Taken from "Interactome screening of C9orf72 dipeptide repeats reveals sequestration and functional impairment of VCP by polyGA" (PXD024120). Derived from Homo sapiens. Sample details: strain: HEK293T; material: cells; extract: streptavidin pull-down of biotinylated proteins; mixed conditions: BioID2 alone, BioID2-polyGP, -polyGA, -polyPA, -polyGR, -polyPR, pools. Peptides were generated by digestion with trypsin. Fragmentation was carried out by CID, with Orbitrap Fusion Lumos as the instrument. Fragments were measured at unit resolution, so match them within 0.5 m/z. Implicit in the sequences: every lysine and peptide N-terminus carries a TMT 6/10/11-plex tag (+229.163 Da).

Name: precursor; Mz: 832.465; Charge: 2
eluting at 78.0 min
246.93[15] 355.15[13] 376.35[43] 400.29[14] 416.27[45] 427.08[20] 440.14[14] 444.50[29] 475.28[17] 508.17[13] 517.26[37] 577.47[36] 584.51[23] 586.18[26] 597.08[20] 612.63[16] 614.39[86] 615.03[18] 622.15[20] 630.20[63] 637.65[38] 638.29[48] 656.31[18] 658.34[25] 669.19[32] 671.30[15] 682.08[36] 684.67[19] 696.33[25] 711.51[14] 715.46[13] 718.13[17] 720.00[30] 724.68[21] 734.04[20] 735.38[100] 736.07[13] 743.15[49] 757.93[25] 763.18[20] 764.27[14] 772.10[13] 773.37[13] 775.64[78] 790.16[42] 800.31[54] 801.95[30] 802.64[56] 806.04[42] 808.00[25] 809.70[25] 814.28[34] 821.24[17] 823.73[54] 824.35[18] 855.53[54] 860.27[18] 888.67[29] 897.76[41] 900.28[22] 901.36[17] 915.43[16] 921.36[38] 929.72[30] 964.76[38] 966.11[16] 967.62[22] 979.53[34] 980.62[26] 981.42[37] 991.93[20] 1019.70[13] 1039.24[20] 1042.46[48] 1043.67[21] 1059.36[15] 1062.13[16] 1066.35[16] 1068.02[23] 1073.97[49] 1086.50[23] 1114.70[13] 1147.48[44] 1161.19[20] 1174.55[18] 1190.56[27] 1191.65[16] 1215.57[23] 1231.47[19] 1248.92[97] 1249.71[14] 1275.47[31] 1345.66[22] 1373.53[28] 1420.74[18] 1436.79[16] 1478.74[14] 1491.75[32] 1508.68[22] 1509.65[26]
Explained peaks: 416.27 = b2 | 475.28 = y4 | 517.26 = b3 | 622.15 = y5 | 630.20 = b4 | 715.46 = a5 | 735.38 = y6 | 743.15 = b5 | 800.31 = b6 | 823.73 = precursor-H2O 2+ | 921.36 = y8 | 1042.46 = b8 | 1147.48 = y10 | 1373.53 = b11-NH3
Best hit: ADTLIGEIFNSVR (prob. 0.99)
Modified residues: only the fixed ones | Elemental formula: C71[13C]4H123N18[15N]O23 | Calculated mass: 1662.9144 Da | Explained intensity: 21% | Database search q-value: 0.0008 | Protein match: Very large A-kinase anchor protein (CRYBG3, Q68DQ2) | Residues: 1200-1212 | Measured neutral mass: 1662.915 Da | Residues whose order the peaks leave open: A1-D2, N10-R13